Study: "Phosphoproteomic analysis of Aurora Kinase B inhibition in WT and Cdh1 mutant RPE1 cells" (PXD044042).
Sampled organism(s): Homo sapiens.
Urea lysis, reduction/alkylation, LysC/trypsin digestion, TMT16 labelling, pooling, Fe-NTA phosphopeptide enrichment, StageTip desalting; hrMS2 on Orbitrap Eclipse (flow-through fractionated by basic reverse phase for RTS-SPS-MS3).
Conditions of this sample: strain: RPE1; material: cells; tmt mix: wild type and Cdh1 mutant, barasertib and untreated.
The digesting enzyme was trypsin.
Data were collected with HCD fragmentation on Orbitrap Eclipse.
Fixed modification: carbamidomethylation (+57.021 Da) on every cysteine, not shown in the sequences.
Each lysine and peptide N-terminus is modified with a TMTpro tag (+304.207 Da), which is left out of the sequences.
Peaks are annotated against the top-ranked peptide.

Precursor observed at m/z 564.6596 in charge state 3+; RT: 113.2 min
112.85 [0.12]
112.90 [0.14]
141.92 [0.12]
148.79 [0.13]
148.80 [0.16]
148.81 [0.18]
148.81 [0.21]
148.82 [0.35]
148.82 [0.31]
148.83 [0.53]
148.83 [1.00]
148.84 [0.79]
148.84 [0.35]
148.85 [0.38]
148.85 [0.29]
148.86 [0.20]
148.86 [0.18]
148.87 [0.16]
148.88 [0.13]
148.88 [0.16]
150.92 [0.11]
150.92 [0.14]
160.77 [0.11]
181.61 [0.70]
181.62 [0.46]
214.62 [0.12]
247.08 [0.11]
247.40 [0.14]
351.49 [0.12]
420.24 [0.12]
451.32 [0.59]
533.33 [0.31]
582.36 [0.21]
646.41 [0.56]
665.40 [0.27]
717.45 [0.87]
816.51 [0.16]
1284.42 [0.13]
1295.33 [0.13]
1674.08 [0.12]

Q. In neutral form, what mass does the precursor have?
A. Applying (m/z − 1.00728) × 3 yields 1690.957 Da.

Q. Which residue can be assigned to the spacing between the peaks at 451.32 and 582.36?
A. Observed 131.04, residue mass 131.04, matched to methionine (M).

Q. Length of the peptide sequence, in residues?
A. 9 residues.

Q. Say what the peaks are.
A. 420.24 -> b1; 451.32 -> y1; 533.33 -> b2; 582.36 -> y2; 646.41 -> b3; 665.40 -> y3-H3PO4; 717.45 -> b4; 816.51 -> b5

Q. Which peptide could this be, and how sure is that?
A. DILAVLT[+79.9663]MK [confident]

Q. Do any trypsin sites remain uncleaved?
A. None present.

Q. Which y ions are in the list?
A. y1 and y2.